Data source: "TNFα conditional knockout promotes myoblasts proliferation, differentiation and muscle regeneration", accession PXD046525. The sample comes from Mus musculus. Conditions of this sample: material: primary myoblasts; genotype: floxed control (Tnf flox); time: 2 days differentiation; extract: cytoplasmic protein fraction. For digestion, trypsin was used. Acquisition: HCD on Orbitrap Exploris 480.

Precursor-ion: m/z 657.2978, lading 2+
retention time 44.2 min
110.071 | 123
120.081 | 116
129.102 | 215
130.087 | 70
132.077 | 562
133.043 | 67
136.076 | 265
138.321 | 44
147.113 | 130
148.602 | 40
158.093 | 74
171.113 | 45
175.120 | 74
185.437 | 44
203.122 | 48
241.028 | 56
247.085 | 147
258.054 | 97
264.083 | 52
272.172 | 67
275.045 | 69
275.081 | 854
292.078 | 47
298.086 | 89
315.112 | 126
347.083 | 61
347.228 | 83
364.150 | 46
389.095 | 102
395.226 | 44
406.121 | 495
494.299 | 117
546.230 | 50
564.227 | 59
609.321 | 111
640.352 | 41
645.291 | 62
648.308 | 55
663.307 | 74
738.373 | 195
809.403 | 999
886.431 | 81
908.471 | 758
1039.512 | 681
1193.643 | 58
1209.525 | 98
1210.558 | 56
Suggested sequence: NC(cam)MVAEDFTVK (0.99)
Formula: C55H88N14O19S2
Monoisotopic mass: 1312.5792 Da
Share of listed intensity explained: 69%
Backbone bonds with an ion: 8 of 10
Protein: Insulin-like growth factor 1 receptor (Igf1r, Q60751)
Taxon: Mus musculus
Observed mass: 1312.581 Da
Labelled peaks:
  809.40 y7
  275.08 b2
  908.47 y8
  1039.51 y9
  406.12 b3
  129.10 y1-H2O
  738.37 y6
  247.09 a2
  147.11 y1
  494.30 y4
  120.08 immonium F
  609.32 y5
  389.10 b3-NH3
  258.05 b2-NH3
  347.23 y3
  130.09 y1-NH3
  133.04 immonium C(cam)
  264.08 C(cam)M-CO internal
  292.08 C(cam)M internal
  364.15 DFT internal
  171.11 VA internal